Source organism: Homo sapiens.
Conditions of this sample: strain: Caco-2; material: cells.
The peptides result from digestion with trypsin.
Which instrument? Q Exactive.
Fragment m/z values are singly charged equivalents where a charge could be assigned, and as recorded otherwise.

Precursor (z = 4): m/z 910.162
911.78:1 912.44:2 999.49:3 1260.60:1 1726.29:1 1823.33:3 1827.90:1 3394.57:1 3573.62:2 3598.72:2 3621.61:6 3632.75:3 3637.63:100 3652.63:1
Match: ADAQQNKFNKDQQSAFYEILNM[+15.9949]PNLNEEQR, carrying a calcium ion in place of two protons (+37.947 Da) at an undetermined site
Probability: 40%
Close rivals: none in contention
Observed mass: 3636.619 Da
Fragment matches: prec+ 3637.63, y8+ 999.49, y28++ 1726.29, b11+ 1260.60